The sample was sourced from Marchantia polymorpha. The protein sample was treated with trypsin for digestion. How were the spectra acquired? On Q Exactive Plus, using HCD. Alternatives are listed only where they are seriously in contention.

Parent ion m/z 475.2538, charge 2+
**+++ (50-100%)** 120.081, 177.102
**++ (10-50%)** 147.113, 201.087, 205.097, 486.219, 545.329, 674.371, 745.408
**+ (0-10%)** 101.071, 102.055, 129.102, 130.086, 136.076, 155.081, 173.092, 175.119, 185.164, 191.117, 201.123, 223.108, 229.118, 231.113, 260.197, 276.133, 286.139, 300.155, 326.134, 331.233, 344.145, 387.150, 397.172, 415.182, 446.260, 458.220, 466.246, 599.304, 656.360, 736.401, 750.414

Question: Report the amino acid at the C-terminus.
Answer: Lysine, symbol K.

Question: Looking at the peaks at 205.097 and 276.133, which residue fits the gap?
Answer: Subtraction gives 71.036, which matches the residue mass of alanine (A) (71.037).

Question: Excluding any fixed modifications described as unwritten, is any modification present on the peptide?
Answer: No modification to report.

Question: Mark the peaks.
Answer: 102.055 [imm. E], 120.081 [imm. F], 129.102 [y1-H2O], 130.086 [y1-NH3], 147.113 [y1], 173.092 [int. AE-CO], 177.102 [a2], 201.087 [int. AE], 201.123 [int. EV-CO], 205.097 [b2], 229.118 [int. EV], 260.197 [y2], 276.133 [b3], 286.139 [int. VDA], 300.155 [int. AEV], 326.134 [int. EVD-H2O], 331.233 [y3], 344.145 [int. EVD], 415.182 [int. AEVD], 446.260 [y4], 466.246 [prec-H2O^2], 545.329 [y5], 656.360 [y6-H2O], 674.371 [y6], 745.408 [y7]

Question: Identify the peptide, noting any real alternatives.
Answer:
1. GFAEVDAIK [0.99]